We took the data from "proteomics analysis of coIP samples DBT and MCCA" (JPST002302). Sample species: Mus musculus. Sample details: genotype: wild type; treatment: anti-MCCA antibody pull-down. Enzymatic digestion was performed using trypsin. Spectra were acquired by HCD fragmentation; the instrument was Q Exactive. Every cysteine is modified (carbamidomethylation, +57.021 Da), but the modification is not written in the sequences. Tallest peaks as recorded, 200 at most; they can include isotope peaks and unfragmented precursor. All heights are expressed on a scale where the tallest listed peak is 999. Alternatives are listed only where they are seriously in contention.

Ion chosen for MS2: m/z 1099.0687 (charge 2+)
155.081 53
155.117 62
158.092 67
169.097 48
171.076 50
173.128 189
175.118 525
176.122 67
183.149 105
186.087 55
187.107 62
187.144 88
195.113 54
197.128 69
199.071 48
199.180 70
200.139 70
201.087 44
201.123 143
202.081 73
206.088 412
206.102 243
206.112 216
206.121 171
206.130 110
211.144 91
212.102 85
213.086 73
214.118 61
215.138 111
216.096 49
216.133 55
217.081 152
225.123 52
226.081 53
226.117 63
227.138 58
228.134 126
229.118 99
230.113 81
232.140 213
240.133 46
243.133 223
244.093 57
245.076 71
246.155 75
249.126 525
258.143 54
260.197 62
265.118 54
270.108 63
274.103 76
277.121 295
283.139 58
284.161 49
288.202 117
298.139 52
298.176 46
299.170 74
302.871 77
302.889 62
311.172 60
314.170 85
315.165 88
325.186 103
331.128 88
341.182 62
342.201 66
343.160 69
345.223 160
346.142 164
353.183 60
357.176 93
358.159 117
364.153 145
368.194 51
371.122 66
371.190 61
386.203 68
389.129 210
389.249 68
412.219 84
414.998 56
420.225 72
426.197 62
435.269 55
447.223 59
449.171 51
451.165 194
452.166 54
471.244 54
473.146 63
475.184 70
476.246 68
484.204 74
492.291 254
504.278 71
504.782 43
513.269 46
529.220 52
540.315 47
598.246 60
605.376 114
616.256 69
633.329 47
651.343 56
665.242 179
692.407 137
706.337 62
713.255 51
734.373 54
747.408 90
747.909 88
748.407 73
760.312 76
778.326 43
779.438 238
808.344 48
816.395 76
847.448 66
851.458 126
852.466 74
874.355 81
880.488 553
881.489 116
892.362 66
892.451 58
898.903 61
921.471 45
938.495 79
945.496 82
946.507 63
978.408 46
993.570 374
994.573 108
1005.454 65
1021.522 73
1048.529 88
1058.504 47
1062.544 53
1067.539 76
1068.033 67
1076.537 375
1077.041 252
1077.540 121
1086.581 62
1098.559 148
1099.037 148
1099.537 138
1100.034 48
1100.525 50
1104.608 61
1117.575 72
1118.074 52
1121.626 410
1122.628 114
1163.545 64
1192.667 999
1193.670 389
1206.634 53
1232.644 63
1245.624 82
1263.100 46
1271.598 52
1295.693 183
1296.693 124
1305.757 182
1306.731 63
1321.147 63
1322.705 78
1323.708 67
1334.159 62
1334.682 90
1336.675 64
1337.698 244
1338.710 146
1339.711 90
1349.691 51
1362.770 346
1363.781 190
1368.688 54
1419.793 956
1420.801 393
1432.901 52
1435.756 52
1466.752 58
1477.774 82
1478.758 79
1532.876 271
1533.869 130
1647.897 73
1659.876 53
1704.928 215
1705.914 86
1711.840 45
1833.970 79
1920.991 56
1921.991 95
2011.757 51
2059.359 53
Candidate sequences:
1. M[Dioxidation]ISEGDIGGIAQITSSLFLGR, 85%
Modifications: dioxidation on M1
Calculated monoisotopic mass: 2196.1096 Da
Precursor mass error: +6.0 ppm
Bond coverage: 19 of 20
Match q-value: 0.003
From protein: Dual specificity protein phosphatase 14 (Dusp14, Q9JLY7)
Position in protein: 18-38
Stretches of unproven order: M1-I2
Identified fragments:
* 175.118 = y1
* 232.140 = y2
* 345.223 = y3
* 492.291 = y4
* 605.376 = y5
* 692.407 = y6
* 779.438 = y7
* 880.488 = y8
* 993.570 = y9
* 1121.626 = y10
* 1192.667 = y11
* 1305.757 = y12
* 1362.770 = y13
* 1419.793 = y14
* 1532.876 = y15
* 1647.897 = y16
* 1704.928 = y17
* 1833.970 = y18
* 1920.991 = y19
* 277.121 = b2
* 364.153 = b3
* 665.242 = b6
* 778.326 = b7
* 892.362 = b9
* 1005.454 = b10
* 158.092 = y1-NH3
* 1104.608 = y10-NH3
* 346.142 = b3-H2O
* 475.184 = b4-H2O
* 760.312 = b7-H2O
* 874.355 = b9-H2O
* 249.126 = a2
* 173.128 = internal-IS-CO
* 187.144 = internal-IT-CO
* 197.128 = internal-IT-H2O
* 199.071 = internal-SE-H2O
* 201.123 = internal-IS
* 215.138 = internal-IT
* 217.081 = internal-SE
* 228.134 = internal-IGG
* 229.118 = internal-DI
* 274.103 = internal-SEG
* 299.170 = internal-GGIA
* 343.160 = internal-GDIG
* 389.129 = internal-SEGD
* 176.122 = y1 M+1
* 881.489 = y8 M+1
* 994.573 = y9 M+1
* 1122.628 = y10 M+1
* 1193.670 = y11 M+1
* 1363.781 = y13 M+1
* 1420.801 = y14 M+1
* 1533.869 = y15 M+1
* 1921.991 = y19 M+1